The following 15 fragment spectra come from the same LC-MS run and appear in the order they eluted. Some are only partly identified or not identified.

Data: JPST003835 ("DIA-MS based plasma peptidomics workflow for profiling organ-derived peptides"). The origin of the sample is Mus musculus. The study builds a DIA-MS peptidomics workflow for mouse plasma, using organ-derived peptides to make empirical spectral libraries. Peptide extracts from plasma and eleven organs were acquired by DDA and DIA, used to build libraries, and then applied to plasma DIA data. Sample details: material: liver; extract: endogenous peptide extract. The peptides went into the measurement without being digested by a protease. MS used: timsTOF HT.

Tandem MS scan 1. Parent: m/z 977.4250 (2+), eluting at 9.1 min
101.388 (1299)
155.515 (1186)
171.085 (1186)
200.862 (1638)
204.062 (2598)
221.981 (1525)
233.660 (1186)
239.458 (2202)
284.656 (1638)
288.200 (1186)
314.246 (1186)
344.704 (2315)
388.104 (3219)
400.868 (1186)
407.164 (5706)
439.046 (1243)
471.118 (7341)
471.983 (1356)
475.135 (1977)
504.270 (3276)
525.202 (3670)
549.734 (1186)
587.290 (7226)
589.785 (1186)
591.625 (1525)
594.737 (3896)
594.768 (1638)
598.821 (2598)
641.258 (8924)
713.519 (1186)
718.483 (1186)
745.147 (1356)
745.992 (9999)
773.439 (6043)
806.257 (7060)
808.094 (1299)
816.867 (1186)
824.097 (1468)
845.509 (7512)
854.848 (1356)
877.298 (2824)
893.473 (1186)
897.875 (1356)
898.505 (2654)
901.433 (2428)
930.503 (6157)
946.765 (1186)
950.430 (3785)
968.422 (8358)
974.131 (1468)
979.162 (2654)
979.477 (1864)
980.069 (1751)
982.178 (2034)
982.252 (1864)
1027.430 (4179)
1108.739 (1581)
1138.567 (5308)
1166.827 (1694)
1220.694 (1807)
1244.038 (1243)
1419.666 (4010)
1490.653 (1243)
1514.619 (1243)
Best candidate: no peptide assigned

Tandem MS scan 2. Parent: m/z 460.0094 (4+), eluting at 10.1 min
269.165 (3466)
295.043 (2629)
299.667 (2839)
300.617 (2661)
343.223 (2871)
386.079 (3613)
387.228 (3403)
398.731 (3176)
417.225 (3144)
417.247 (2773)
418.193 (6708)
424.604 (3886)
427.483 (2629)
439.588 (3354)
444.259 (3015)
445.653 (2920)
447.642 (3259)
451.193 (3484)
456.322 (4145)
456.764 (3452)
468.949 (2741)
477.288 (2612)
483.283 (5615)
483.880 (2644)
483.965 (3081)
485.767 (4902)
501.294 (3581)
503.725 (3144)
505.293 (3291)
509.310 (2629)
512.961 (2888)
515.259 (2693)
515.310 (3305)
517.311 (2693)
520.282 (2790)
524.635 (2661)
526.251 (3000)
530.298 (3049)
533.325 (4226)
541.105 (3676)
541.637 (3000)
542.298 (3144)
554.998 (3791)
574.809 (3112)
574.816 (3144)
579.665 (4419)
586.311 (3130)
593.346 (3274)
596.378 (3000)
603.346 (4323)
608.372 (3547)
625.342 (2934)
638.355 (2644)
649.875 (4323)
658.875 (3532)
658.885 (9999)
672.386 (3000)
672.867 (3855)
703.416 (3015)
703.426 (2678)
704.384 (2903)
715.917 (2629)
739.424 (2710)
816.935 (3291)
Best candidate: unknown

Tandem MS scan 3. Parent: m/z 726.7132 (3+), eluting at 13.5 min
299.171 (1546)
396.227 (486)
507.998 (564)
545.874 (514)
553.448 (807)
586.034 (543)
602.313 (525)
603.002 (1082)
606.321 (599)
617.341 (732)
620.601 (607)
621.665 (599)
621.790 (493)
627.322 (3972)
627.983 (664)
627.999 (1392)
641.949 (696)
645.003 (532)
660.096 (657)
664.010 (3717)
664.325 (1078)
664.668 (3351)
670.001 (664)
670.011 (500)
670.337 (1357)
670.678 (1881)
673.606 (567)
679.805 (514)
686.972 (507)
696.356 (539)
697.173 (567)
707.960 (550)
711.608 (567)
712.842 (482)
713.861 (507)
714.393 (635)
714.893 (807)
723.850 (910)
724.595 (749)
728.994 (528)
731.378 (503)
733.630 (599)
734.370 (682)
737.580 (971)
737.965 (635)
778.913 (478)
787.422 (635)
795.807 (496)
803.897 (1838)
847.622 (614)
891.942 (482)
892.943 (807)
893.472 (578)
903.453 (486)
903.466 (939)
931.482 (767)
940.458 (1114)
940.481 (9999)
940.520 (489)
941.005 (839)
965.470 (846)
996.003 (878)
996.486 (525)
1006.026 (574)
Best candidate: AVQPPEEGPSRKDGNKVDVVG
Posterior probability: 90%
Modified residues: none
Monoisotopic mass: 2177.1077 Da
Cleavages seen: 6 of 20
Source protein: Eukaryotic translation initiation factor 4B (Eif4b, Q8BGD9)
Protein's organism: Mus musculus
Fragment matches: b3 = 299.171 | b4 = 396.227 | y18+++ = 627.322 | y19+++ = 670.011 | b13++ = 696.356 | y14++ = 714.393 | y14++ isotope = 714.893 | y15++ = 778.913 | y8 = 787.422 | y17++ = 891.942 | y18-H2O++ = 931.482 | y18++ = 940.481 | y19-NH3++ = 996.003

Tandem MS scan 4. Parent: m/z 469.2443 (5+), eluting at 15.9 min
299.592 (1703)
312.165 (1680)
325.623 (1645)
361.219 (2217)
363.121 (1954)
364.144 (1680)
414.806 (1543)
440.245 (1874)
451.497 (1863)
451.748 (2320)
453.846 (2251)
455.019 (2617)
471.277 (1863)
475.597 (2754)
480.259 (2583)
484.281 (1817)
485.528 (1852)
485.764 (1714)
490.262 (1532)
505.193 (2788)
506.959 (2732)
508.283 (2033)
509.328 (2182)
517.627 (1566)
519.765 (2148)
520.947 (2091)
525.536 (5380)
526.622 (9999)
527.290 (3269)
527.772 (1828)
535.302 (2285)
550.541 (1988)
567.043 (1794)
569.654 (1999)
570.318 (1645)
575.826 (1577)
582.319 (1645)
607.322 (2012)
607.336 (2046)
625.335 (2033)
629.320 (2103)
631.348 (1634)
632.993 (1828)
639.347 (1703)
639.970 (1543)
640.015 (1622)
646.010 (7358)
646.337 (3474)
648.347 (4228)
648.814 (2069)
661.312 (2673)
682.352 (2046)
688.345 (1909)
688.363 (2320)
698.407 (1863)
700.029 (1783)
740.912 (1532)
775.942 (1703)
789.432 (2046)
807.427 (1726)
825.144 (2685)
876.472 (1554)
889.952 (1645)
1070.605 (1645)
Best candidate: no reliable match

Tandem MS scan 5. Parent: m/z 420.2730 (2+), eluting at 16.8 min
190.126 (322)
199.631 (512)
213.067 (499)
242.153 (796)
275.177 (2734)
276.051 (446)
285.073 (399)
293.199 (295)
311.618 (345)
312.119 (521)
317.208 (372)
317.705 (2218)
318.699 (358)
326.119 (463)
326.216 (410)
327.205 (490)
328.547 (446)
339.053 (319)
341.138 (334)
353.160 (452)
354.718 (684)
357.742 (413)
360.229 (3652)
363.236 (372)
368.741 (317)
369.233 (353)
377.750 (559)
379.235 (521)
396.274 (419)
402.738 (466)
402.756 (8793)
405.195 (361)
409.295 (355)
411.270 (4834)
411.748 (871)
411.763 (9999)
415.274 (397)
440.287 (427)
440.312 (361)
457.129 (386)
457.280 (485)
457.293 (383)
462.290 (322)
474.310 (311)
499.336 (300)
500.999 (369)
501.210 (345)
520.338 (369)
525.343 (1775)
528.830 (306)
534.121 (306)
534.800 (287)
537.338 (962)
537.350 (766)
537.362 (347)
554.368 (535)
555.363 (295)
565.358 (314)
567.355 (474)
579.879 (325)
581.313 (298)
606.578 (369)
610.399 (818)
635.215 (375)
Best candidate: unknown

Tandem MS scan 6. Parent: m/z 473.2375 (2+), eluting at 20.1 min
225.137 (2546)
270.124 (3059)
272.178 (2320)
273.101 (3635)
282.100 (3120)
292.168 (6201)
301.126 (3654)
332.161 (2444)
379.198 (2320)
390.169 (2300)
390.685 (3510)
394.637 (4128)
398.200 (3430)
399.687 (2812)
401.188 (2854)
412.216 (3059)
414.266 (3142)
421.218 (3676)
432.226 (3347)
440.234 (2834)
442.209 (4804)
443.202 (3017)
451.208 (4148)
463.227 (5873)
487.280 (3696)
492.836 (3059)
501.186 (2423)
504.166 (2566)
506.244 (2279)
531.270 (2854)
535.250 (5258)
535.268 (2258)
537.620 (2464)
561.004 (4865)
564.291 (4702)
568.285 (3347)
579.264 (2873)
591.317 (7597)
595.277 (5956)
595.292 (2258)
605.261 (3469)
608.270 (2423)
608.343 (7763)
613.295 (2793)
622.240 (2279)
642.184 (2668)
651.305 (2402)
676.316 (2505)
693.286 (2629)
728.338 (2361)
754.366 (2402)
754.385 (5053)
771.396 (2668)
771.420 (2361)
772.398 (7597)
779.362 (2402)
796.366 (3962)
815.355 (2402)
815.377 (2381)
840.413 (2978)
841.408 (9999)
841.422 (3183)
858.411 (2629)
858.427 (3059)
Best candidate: SSYKFNSL
Posterior probability: 85%
Modified residues: none
Monoisotopic mass: 944.4603 Da
Cleavages seen: 4 of 7
Source protein: Acyl-coenzyme A synthetase ACSM3, mitochondrial (Acsm3, Q3UNX5)
Protein's organism: Mus musculus
Fragment matches: int(SYK) = 379.198 | y4-NH3 = 463.227 | y5-NH3 = 591.317 | b5-H2O = 595.292 | y5 = 608.343 | b5 = 613.295 | y6-NH3 = 754.385 | y6 = 771.396 | b7-H2O = 796.366 | y7-H2O = 840.413 | y7-NH3 = 841.408 | y7-H2O isotope = 841.422 | y7 = 858.427

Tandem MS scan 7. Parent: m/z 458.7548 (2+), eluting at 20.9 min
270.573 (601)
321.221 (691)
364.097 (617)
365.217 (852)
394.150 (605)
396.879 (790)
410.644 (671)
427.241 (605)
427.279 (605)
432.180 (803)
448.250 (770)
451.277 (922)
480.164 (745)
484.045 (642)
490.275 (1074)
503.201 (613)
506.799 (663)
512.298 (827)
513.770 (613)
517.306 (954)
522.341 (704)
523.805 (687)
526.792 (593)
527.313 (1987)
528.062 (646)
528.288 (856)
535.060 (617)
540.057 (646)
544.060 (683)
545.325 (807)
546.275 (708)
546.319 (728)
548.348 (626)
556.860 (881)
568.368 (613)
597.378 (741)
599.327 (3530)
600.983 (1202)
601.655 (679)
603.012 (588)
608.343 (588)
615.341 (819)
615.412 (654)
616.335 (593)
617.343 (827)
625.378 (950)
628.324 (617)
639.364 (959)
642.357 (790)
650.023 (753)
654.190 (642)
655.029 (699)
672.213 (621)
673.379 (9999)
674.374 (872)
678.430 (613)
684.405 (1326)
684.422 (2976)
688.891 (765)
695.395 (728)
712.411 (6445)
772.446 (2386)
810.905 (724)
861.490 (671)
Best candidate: SGVQRAIW
Posterior probability: 98%
Modified residues: none
Monoisotopic mass: 915.4926 Da
Cleavages seen: 6 of 7
Source protein: Small ribosomal subunit protein uS14m (Mrps14, Q9CR88)
Protein's organism: Mus musculus
Fragment matches: y4-H2O = 527.313 | b5 = 528.288 | y4 = 545.325 | b6 = 599.327 | y5 = 673.379 | b7 = 712.411 | y6 = 772.446

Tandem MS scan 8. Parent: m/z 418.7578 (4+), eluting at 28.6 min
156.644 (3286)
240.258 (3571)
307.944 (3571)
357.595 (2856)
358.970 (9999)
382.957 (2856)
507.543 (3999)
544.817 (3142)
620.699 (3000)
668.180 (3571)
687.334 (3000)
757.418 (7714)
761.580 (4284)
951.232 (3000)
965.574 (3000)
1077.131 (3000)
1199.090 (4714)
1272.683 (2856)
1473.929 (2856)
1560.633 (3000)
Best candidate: no reliable match

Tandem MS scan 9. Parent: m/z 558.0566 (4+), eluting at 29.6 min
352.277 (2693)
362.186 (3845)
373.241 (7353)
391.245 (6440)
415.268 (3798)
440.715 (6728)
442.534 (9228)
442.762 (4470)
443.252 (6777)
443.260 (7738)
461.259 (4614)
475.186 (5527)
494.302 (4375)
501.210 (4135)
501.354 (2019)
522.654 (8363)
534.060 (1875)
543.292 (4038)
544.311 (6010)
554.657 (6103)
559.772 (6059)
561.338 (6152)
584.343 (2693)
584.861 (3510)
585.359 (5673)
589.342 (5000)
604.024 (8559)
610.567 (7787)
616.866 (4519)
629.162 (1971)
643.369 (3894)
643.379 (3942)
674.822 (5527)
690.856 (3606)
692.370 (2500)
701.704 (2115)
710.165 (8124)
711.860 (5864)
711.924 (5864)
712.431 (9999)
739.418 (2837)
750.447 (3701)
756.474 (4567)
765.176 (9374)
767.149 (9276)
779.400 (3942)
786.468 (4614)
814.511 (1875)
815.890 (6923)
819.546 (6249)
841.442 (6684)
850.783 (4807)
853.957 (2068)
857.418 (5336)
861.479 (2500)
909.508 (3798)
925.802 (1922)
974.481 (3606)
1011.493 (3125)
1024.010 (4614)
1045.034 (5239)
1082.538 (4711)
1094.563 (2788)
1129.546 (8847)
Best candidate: no reliable match

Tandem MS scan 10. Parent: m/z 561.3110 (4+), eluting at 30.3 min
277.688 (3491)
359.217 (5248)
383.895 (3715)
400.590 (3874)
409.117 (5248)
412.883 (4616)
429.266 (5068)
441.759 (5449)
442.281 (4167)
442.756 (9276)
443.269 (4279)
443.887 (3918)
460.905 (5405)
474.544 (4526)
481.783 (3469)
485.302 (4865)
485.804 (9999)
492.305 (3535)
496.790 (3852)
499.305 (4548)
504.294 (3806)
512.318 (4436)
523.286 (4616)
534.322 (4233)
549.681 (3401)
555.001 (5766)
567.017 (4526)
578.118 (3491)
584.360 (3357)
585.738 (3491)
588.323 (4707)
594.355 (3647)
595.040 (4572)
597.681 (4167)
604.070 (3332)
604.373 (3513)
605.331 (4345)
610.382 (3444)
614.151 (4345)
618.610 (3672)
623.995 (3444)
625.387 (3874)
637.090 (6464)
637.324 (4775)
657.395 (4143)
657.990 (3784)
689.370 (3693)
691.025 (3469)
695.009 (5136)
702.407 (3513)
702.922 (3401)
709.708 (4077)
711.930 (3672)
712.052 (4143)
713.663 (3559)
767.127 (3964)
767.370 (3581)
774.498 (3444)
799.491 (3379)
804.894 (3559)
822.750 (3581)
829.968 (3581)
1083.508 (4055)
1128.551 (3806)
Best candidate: unknown

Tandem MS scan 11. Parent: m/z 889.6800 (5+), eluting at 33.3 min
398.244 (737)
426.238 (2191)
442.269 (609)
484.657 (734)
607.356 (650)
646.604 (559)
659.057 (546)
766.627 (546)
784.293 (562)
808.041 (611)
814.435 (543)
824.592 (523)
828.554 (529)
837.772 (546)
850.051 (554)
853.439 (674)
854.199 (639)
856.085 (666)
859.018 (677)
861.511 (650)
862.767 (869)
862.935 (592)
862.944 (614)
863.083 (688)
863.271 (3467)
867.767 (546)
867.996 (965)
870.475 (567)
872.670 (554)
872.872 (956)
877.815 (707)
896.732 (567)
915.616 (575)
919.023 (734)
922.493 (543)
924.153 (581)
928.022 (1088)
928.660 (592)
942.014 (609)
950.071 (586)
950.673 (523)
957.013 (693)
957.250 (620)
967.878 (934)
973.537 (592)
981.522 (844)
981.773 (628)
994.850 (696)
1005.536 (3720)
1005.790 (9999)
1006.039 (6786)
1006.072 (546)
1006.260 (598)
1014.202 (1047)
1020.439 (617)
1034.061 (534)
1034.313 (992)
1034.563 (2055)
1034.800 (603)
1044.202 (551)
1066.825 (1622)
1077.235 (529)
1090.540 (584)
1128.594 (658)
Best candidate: none found

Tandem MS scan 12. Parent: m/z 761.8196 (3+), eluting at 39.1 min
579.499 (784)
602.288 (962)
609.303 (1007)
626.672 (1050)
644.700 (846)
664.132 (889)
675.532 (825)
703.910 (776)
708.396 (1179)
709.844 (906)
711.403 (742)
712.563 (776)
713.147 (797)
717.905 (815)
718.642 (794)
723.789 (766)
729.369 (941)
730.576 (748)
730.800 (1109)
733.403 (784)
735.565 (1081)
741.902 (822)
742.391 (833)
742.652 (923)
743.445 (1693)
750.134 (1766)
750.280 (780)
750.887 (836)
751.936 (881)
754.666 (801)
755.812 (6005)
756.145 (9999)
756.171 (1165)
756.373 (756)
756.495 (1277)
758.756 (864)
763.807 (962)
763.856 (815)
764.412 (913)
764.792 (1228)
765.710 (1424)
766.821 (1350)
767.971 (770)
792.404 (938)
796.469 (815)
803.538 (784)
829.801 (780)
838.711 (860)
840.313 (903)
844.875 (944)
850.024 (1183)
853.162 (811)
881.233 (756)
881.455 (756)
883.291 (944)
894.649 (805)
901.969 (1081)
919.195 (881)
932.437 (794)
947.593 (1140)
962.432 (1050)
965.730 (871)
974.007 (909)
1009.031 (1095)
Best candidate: not identified

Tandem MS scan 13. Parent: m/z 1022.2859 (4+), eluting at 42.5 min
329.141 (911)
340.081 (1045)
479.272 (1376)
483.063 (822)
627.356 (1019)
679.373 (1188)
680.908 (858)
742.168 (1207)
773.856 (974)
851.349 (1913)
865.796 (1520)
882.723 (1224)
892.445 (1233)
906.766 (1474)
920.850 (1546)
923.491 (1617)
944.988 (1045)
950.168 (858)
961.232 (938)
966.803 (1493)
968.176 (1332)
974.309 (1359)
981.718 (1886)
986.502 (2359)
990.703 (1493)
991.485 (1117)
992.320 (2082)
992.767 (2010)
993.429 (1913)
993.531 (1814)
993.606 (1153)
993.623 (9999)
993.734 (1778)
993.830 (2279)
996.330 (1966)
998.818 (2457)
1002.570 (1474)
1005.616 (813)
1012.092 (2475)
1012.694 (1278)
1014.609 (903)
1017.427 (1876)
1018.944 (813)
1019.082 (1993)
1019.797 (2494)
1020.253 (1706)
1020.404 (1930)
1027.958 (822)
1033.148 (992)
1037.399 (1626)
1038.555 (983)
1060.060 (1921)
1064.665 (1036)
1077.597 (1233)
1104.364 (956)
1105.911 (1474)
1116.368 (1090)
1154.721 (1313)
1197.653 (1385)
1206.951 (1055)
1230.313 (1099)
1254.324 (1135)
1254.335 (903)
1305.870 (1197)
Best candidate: unknown

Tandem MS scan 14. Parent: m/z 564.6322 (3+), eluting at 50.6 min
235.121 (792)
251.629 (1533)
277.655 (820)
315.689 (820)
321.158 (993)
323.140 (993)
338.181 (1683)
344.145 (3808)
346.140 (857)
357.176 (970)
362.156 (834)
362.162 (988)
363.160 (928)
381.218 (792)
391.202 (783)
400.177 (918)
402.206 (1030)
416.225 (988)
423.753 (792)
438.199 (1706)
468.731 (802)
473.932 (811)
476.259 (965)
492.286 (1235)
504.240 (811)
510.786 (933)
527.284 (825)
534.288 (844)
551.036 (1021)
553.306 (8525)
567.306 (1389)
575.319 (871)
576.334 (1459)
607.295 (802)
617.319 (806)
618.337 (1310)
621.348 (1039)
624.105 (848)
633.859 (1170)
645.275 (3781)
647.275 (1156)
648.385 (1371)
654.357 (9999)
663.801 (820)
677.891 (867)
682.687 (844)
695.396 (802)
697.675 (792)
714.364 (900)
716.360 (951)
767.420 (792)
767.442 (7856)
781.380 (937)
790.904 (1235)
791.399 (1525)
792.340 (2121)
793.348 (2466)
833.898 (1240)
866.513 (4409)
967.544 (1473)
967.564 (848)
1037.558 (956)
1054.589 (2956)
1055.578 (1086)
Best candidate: no confident match

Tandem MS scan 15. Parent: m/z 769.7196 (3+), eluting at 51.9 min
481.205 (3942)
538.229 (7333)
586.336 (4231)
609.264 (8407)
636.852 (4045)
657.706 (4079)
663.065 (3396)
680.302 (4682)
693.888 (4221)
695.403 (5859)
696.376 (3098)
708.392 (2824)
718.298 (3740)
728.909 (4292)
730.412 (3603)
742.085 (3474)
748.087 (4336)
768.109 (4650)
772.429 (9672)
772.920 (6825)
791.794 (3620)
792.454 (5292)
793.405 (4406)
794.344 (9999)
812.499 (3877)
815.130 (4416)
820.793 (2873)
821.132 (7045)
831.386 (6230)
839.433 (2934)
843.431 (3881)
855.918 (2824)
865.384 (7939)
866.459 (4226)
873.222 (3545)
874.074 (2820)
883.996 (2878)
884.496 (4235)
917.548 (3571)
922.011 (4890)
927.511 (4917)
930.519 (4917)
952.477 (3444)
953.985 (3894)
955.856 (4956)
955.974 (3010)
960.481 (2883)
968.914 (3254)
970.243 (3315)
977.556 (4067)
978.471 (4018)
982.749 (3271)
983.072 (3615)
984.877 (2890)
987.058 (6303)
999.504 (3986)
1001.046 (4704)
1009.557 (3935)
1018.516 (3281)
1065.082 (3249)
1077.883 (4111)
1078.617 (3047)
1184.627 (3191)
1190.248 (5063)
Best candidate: no confident match